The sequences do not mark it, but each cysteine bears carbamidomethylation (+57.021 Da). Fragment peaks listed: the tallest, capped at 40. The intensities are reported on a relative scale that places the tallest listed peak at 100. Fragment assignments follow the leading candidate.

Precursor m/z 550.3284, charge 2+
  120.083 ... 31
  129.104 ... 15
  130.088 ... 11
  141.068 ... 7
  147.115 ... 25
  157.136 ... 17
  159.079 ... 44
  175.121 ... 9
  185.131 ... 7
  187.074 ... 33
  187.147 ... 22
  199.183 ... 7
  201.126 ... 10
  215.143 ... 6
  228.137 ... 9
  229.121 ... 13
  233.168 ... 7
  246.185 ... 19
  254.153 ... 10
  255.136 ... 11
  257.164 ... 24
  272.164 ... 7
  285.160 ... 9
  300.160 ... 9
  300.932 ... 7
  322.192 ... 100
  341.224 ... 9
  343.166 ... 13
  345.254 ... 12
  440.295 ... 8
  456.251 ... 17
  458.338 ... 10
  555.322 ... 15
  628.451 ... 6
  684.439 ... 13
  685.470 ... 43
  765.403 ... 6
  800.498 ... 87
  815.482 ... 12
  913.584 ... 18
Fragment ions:
147.115	y1 +K
246.185	y2 +V
345.254	y3 +V
458.338	y4 +L
628.451	y6 +GI
685.470	y7 +G
800.498	y8 +D
913.584	y9 +I
187.074	b2 +N[+0.9840]A
300.160	b3 +I
129.104	y1-H2O
130.088	y1-NH3
159.079	a2
272.164	a3
157.136	int. AI-CO
185.131	int. AI
201.126	int. ID-CO
228.137	int. GGI
229.121	int. ID
341.224	int. GGIL
343.166	int. IDGG
Peptide: N[+0.9840]AIDGGILVVK
Posterior probability: 0.98
PTMs: deamidation on N1
Formula: C49H86N12O16
Precursor error: +12.5 ppm
Intensity explained: 57%
Cleavages seen: 8 of 10
Observed mass: 1098.642 Da

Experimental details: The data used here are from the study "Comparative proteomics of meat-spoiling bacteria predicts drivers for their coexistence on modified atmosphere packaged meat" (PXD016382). Conditions of this sample: material: bacterial cells; medium: meat simulation medium; time: exponential growth phase. Proteins were cut into peptides with trypsin. Peptides were fragmented with HCD and the spectra were recorded on Q Exactive HF-X.